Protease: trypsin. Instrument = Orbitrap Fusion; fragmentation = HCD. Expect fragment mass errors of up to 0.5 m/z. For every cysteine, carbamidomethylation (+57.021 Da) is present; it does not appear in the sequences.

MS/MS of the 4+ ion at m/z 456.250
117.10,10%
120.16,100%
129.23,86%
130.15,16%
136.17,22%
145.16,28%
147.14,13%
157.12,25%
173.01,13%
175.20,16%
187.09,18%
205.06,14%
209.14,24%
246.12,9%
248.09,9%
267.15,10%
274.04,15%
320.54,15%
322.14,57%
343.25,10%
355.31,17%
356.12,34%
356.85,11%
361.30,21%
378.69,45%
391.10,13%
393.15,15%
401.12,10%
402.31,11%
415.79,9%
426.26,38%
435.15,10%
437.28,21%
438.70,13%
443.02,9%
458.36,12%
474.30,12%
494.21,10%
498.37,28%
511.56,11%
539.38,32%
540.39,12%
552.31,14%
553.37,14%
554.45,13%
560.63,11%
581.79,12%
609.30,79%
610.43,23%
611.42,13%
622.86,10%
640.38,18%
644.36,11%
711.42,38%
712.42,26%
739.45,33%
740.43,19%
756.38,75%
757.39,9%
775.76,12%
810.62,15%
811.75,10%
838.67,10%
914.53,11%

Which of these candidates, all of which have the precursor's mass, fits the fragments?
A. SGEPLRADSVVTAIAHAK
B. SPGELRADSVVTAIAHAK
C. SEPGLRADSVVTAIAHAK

A = SGEPLRADSVVTAIAHAK. Matched fragment ions of the b and y series: 14 for A, 12 for B and 12 for C.

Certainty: secure
Fragment ions:
* 147.14 = y1
* 355.31 = y3
* 426.26 = y4
* 539.38 = y5
* 610.43 = y6
* 810.62 = y8
* 145.16 = b2
* 640.38 = b6
* 838.67 = b17^2+
* 129.23 = y1-H2O
* 117.10 = a2
* 246.12 = a3
* 356.12 = b7^2+ or y7^2+
* 711.42 = y7 or b7
* 540.39 = y5 M+1
* 811.75 = y8 M+1